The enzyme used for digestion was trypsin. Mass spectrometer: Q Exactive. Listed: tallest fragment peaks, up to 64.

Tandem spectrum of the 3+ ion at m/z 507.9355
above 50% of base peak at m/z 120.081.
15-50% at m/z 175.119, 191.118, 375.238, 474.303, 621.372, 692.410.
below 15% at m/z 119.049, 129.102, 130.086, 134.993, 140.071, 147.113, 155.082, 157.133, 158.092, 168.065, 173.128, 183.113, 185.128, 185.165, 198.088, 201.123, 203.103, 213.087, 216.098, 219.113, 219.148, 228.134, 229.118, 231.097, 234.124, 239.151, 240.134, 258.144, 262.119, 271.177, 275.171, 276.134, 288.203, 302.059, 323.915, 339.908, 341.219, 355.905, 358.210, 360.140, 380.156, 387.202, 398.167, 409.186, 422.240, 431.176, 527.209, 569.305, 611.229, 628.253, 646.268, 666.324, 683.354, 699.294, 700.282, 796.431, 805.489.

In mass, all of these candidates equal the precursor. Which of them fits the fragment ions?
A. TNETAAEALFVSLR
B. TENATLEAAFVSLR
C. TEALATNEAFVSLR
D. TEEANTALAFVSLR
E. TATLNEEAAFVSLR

D
The matched b and y ions number 7 for A, 7 for B, 7 for C, 11 for D and 6 for E.

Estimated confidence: 99%
Ions assigned:
imm(F)	120.081
internal-AL-CO	157.133
y1-NH3	158.092
internal-SL-CO	173.128
y1	175.119
internal-SL-H2O	183.113
internal-AL	185.128
internal-AF-CO	191.118
internal-NT-H2O	198.088
internal-SL	201.123
a2	203.103
b2-H2O	213.087
internal-NT	216.098
internal-AF	219.113
b2	231.097
y2-NH3	271.177
y2	288.203
y3-NH3	358.210
b3	360.140
y3	375.238
b4	431.176
y4	474.303
b5-H2O	527.209
y5	621.372
b6-H2O	628.253
b6	646.268
y6	692.410
b7-H2O	699.294
b7-NH3	700.282
y7	805.489